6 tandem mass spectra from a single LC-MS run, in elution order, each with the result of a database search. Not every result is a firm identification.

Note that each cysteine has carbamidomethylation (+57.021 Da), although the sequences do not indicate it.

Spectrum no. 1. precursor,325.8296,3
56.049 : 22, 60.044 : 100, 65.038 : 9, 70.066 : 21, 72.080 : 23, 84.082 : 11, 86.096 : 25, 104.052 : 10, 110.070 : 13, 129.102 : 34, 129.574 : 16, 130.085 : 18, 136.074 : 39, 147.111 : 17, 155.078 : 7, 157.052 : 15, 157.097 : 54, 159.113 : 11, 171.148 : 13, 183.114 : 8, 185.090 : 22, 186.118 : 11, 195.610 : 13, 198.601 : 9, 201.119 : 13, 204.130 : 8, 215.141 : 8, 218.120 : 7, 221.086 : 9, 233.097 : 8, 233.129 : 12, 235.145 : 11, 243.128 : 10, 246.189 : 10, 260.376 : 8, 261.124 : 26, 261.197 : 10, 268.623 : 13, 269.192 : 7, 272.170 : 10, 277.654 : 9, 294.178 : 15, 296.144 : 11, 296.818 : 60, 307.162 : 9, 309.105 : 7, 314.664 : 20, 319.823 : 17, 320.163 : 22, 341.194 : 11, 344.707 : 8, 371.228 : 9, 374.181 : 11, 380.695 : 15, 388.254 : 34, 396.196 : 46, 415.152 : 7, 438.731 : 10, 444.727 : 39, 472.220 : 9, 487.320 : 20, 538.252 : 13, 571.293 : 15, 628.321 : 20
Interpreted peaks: 147.111 y1; 204.130 y2; 341.194 y3; 571.293 y5; 628.321 y6; 314.664 y6++; 396.196 y7++; 444.727 y8++; 296.818 y8+++; 185.090 b2; 129.102 y1-H2O; 130.085 y1-NH3; 60.044 a1; 157.097 a2; 320.163 a3; 319.823 prec-H2O+++; 233.129 int PY-CO; 261.124 int PY; 70.066 imm(P); 72.080 imm(V); 84.082 imm(K-NH3); 104.052 imm(M); 110.070 imm(H); 136.074 imm(Y)
Rank 1: SPYGVMHGK
Confidence: 99%
Not ruled out: n/a
Chemical formula: C43H66N12O12S | Calculated monoisotopic mass: 974.4644 Da | From protein: anthranilate synthase (L484_019289, W9RRJ0) | Residues whose order the peaks leave open: V5-M6

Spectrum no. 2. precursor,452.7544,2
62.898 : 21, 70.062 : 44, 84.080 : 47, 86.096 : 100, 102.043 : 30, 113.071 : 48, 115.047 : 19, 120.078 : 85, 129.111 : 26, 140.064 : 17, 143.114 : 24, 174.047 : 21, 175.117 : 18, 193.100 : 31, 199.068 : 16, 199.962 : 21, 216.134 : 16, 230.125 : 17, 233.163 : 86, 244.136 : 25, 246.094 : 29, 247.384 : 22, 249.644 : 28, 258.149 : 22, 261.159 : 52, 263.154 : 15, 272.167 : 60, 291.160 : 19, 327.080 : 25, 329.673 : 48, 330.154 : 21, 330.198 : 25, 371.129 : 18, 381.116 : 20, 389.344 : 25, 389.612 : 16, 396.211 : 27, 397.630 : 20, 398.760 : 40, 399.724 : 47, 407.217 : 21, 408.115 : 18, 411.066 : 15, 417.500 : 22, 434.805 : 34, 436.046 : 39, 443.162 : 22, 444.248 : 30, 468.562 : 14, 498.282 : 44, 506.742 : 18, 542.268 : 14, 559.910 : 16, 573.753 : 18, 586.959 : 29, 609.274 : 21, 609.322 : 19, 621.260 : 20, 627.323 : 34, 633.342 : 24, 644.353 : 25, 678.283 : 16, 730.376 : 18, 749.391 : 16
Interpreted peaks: 175.117 y1; 272.167 y2; 644.353 y5; 396.211 y6++; 261.159 b2; 633.342 b5; 730.376 b6; 498.282 y4-NH3; 249.644 y4-NH3++; 627.323 y5-NH3; 233.163 a2; 444.248 prec-NH3++; 70.062 imm(P); 86.096 imm(L/I)
Rank 1: LFESRPR
Confidence: 80%
Not ruled out: n/a

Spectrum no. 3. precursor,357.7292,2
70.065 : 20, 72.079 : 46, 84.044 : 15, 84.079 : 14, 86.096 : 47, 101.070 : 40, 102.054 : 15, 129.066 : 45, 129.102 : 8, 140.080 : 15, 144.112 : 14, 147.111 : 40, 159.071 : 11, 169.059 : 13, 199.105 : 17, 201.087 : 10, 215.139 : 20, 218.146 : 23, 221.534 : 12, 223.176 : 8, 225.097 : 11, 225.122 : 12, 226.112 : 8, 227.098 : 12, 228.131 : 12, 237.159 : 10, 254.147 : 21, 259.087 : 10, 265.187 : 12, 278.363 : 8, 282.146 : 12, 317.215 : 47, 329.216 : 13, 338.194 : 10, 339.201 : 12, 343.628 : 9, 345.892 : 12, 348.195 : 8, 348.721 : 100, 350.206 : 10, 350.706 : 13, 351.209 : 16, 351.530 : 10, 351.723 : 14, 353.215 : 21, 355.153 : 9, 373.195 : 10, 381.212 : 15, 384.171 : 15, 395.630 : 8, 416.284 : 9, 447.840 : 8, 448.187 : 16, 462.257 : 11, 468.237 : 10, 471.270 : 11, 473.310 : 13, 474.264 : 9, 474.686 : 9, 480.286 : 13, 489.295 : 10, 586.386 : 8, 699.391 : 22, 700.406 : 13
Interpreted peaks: 147.111 y1; 218.146 y2; 317.215 y3; 416.284 y4; 265.187 y5++; 586.386 y6; 129.102 y1-H2O; 169.059 b2-NH3; 381.212 b4-NH3; 101.070 a1; 348.721 prec-H2O++; 72.079 imm(V); 84.044 imm(Q-NH3); 84.079 imm(K-NH3); 86.096 imm(L/I)
Rank 1: QGIVVAK
Confidence: 70%
Not ruled out: n/a

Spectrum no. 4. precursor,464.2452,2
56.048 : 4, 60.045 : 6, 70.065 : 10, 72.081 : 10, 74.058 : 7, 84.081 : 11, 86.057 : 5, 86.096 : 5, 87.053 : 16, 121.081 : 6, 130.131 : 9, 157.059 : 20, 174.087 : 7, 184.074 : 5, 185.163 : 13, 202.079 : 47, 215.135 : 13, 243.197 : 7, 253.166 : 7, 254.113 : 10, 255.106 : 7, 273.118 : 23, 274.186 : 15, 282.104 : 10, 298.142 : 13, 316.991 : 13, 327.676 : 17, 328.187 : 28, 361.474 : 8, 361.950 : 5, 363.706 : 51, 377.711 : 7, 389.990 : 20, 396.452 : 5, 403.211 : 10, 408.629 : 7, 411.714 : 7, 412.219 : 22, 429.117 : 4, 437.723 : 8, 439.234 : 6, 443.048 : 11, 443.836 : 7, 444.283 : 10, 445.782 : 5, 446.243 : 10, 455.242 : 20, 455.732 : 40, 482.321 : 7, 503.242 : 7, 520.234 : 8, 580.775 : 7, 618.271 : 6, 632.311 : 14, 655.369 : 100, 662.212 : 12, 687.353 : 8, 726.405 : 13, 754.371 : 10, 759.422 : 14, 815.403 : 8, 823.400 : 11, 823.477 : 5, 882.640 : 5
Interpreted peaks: 274.186 y2; 655.369 y5; 328.187 y5++; 726.405 y6; 363.706 y6++; 202.079 b2; 273.118 b3; 184.074 b2-H2O; 255.106 b3-H2O; 174.087 a2; 455.242 prec-H2O++; 455.732 prec-NH3++; 60.045 imm(S); 70.065 imm(P); 72.081 imm(V)
Rank 1: NSAPFHVR
Confidence: 75%
Not ruled out: n/a

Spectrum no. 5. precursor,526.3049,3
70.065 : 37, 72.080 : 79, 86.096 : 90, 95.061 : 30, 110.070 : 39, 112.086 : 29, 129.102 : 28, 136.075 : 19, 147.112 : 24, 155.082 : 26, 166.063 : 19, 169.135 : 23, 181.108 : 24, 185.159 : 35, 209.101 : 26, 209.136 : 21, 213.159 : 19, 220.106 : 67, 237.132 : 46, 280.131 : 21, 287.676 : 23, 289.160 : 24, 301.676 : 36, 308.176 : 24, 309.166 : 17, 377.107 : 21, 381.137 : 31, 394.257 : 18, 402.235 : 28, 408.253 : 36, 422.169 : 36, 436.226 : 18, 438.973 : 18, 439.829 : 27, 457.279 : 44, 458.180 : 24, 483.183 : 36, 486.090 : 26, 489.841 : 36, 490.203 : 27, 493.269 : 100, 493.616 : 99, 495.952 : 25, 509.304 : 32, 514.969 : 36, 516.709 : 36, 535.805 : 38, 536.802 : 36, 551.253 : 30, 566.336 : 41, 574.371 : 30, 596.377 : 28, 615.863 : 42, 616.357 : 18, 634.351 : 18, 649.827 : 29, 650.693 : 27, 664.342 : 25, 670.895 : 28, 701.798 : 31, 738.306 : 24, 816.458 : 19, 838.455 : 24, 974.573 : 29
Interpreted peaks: 289.160 y2; 436.226 y3; 551.253 y4; 664.342 y5; 535.805 y9++; 670.895 y12++; 237.132 b2; 308.176 b3; 457.279 b9++; 209.136 a2; 70.065 imm(P); 72.080 imm(V); 86.096 imm(L/I); 110.070 imm(H); 112.086 imm(R-NH3)
Rank 1: VHAAKPPVILDFNR
Confidence: 99%
Not ruled out: n/a
Chemical formula: C73H117N21O18 | Calculated monoisotopic mass: 1575.8885 Da | From protein: Pre-mRNA-splicing factor SPF27-like protein (L484_017406, W9RFJ2) | Residues whose order the peaks leave open: V1-H2, A4-K5, P6-I9, N13-R14

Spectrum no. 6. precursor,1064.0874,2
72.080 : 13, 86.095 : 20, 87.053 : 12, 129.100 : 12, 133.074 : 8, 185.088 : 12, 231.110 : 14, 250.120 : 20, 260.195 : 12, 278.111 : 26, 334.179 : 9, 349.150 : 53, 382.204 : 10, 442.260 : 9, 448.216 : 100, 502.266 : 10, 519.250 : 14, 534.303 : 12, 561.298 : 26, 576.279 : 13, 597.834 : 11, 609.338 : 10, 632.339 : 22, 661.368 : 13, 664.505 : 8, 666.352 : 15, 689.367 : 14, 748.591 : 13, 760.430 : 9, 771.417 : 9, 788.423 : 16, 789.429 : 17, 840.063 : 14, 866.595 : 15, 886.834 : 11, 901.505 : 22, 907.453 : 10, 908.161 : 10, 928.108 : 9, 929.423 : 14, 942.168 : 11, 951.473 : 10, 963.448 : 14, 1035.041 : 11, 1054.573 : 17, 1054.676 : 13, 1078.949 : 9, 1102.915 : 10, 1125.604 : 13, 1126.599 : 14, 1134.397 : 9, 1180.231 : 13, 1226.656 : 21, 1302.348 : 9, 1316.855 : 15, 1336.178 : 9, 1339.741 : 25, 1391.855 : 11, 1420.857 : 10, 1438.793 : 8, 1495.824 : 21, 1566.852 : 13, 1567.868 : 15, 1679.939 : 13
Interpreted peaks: 260.195 y2; 609.338 y4; 666.352 y5; 1054.573 y9; 1125.604 y10; 1226.656 y11; 1339.741 y12; 1438.793 y13; 1495.824 y14; 1566.852 y15; 1679.939 y16; 278.111 b2; 349.150 b3; 448.216 b4; 561.298 b5; 632.339 b6; 689.367 b7; 788.423 b8; 901.505 b9; 129.100 y1-H2O; 661.368 y12-H2O++; 87.053 a1; 250.120 a2; 760.430 a8; 72.080 imm(V); 86.095 imm(L/I); 1126.599 y10 M+1; 1567.868 y15 M+1
Rank 1: NYAVIAGVITAFGALGWYLK
Confidence: 99%
Not ruled out: n/a
Chemical formula: C104H155N23O25 | Calculated monoisotopic mass: 2126.1564 Da | From protein: Uncharacterized protein (L484_022329, W9QJ52) | Residues whose order the peaks leave open: N1-Y2, F12-L15, W17-Y18, L19-K20

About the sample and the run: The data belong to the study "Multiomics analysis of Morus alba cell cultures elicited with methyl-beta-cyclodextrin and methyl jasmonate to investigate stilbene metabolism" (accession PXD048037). Taxonomy: Morus alba. Conditions of this sample: material: suspension culture cells; extract: total protein, phenol extraction, tryptic digest. Proteolysis was carried out with trypsin. The measurements used 6550 iFunnel Q-TOF LC/MS as the mass spectrometer and CID for fragmentation.